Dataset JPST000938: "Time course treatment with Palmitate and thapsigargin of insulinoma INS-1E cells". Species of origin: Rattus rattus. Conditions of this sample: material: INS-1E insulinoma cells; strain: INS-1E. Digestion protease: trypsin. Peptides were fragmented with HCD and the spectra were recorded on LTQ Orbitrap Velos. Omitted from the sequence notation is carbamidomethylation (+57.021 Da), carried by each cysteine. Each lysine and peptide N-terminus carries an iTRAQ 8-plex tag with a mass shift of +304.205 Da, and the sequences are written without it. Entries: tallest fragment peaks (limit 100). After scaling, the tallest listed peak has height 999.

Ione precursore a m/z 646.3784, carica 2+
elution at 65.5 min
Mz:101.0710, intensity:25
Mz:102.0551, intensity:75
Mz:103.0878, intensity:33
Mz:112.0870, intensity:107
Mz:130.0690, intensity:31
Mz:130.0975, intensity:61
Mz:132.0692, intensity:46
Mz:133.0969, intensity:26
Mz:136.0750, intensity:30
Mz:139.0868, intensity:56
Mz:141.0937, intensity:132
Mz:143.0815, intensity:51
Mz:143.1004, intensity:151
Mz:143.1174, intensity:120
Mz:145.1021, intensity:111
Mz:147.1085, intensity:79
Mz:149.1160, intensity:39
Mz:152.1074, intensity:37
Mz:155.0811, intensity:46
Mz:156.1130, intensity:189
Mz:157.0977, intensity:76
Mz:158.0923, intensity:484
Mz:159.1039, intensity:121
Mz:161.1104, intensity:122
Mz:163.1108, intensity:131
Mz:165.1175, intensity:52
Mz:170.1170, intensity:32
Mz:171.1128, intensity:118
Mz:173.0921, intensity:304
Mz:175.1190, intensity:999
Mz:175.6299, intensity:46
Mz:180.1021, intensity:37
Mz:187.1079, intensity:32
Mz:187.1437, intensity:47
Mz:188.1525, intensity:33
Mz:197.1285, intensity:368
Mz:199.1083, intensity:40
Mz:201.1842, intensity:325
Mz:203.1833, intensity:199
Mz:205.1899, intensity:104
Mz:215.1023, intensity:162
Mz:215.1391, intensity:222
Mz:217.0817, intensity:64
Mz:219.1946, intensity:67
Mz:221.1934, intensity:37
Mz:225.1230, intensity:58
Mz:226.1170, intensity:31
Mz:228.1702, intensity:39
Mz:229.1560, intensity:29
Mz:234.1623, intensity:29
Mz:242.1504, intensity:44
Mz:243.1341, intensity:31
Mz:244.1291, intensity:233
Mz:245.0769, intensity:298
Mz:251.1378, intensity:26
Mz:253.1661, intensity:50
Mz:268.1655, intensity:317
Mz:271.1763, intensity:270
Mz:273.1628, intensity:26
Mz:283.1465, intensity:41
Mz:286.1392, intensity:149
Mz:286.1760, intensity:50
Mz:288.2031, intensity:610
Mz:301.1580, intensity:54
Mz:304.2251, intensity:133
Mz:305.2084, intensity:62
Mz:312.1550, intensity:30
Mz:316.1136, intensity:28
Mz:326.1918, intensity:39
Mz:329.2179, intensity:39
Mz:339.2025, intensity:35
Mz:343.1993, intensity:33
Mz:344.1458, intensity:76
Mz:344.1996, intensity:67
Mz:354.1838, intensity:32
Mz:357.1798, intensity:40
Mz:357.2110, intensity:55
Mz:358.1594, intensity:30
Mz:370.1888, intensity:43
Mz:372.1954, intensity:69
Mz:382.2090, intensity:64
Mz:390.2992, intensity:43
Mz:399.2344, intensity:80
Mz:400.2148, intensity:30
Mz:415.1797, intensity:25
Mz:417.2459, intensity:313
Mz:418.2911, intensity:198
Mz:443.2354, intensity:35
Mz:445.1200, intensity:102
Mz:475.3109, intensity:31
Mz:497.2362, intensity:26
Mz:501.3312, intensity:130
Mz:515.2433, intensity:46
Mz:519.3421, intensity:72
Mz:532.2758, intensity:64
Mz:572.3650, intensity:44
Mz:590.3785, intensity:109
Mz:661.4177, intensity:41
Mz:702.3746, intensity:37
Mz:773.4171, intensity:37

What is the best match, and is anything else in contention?
LTAAVDELR (very high, 99%)

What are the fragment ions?
y1	175.1190
y2	288.2031
y3	417.2459
y4	532.2758
y6	702.3746
y7	773.4171
b1	418.2911
b2	519.3421
b3	590.3785
b4	661.4177
y1-NH3	158.0923
y2-NH3	271.1763
y3-H2O	399.2344
y3-NH3	400.2148
y4-NH3	515.2433
b2-H2O	501.3312
b3-H2O	572.3650
a1	390.2992
internal TAA-H2O	226.1170
internal AAV	242.1504
internal TAA	244.1291
internal AVD	286.1392
internal TAAV	343.1993
internal VDE	344.1458
internal AAVD	357.1798
internal DEL	358.1594
internal AVDE	415.1797
immonium E	102.0551
immonium R-NH3	112.0870
tag ion	305.2084

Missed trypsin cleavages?
It has none.

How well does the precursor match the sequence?
Error -2.1 ppm vs. calculated m/z 646.3798.

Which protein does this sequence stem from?
Peroxisomal trans-2-enoyl-CoA reductase (Pecr, Q9WVK3, Rattus norvegicus), residues 55 to 63.

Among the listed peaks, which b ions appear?
b1, b2, b3 and b4.